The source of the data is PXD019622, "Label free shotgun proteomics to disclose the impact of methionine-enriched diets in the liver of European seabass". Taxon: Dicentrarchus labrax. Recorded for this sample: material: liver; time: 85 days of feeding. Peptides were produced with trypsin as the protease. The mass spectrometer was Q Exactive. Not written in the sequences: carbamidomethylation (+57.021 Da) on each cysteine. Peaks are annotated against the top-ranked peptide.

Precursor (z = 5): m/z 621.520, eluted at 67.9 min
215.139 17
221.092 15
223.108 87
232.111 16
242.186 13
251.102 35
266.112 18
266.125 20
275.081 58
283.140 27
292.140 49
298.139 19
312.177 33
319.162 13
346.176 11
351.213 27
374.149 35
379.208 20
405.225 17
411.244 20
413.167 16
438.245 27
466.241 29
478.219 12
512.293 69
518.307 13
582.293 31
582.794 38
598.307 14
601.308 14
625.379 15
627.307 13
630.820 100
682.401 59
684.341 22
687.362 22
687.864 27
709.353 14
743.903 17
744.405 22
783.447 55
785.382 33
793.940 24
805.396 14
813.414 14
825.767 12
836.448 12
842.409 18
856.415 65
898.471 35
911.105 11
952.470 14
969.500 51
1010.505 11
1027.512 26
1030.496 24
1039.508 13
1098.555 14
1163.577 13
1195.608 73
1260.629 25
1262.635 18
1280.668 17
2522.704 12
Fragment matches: {"y2 +HR": 312.177, "y3 +V": 411.244, "y4 +T": 512.293, "y5 +L": 625.379, "y6 +G": 682.401, "y7 +T": 783.447, "y8 +D": 898.471, "y9 +E": 1027.512, "y10 +A": 1098.555, "y11 +P": 1195.608, "y11 2+": 598.307, "y22 3+": 825.767, "b2 +YS": 251.102, "b3-H2O": 346.176, "a2": 223.108, "internal AGH": 266.125, "internal GHP": 292.140, "internal PAE": 298.139, "internal QLH": 379.208, "internal PAED": 413.167}
Peptide: YSLAGHPSQNQLHFSLKPAEDTGLTVHR - 90%
Theoretical neutral mass: 3102.5635 Da | Matched intensity: 39% | Bonds covered: 12 of 27 | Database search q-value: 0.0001 | Measured neutral mass: 3102.564 Da | Residues the ladder does not order: Y1-S2, L3-H6, P7-K17, H27-R28